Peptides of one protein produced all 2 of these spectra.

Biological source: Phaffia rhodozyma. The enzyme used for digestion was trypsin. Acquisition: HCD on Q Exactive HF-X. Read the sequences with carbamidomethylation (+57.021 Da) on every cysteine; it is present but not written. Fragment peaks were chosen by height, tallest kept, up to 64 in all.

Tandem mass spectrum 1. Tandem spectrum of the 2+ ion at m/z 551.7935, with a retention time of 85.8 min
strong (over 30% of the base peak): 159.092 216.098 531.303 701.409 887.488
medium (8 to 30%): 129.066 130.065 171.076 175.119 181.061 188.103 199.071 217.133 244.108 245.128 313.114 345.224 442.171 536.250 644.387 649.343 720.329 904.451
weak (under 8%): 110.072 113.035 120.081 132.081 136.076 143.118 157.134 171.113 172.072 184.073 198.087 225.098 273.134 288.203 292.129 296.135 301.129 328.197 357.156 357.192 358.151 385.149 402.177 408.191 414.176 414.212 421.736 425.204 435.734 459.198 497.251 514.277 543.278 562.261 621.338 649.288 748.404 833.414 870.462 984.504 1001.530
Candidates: {"TNWGIWGIR": "99%"}
Ions assigned: internal-GI-CO (143.118), immonium W (159.092), internal-GI (171.113), y1 (175.119), a2 (188.103), b2-H2O (198.087), b2-NH3 (199.071), b2 (216.098), internal-WG (244.108), internal-NW-CO (273.134), y2 (288.203), internal-NW (301.129), y3-NH3 (328.197), y3 (345.224), internal-WGI (357.192), internal-NWG (358.151), b3-NH3 (385.149), b3 (402.177), internal-GIWG (414.212), y7-NH3^2+ (435.734), b4-NH3 (442.171), b4 (459.198), y4-NH3 (514.277), y4 (531.303), parent-NH3^2+ (543.278), y5 (644.387), y6 (701.409), y7-NH3 (870.462), y7 (887.488), y8-NH3 (984.504), y8 (1001.530)
Likely also present: PFYQLVAIASHYDK, charge 3, m/z 551.29; its peaks: b2 (245.128), b3 (408.191), y3 (425.204), b4 (536.250), y4 (562.261), y6 (720.329), b6 (748.404), y7 (833.414), y8 (904.451)

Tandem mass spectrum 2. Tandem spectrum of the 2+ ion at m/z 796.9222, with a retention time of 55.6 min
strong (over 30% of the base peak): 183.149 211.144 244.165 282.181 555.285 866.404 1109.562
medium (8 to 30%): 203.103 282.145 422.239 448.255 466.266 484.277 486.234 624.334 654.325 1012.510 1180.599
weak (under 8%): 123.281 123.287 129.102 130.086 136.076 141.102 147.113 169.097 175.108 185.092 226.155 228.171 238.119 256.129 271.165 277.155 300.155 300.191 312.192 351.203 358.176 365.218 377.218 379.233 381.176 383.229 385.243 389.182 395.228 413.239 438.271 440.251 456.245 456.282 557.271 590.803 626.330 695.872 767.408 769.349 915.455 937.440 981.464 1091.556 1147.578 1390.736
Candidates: {"TTPLAPPYQPAPDPK": "99%"}
Ions assigned: y1-H2O (129.102), y1-NH3 (130.086), immonium Y (136.076), internal-AP-CO (141.102), y1 (147.113), internal-AP (169.097), a2 (175.108), internal-PL-CO (183.149), b2-H2O (185.092), b2 (203.103), internal-PL (211.144), y2-H2O (226.155), y2 (244.165), b3-H2O (282.145), internal-PLA (282.181), b3 (300.155), internal-TPL (312.192), internal-PPY (358.176), internal-PLAP (379.233), internal-PAPD (381.176), internal-TPLA (383.229), a4 (385.243), internal-PYQ (389.182), b4-H2O (395.228), b4 (413.239), y4 (456.245), a5 (456.282), b5-H2O (466.266), b5 (484.277), internal-PPYQ (486.234), y10^2+ (555.285), internal-PYQPA (557.271), y11^2+ (590.803), y6 (624.334), internal-PPYQPA (654.325), y13^2+ (695.872), y8 (915.455), y9 (1012.510), y10-H2O (1091.556), y10 (1109.562), y11 (1180.599), y13 (1390.736)

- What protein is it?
  Uncharacterized protein (A0A0F7SL74).

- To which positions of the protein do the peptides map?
  TTPLAPPYQPAPDPK (69-83), TNWGIWGIR (647-655).

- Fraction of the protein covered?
  A total of 24 of 679 residues (4%).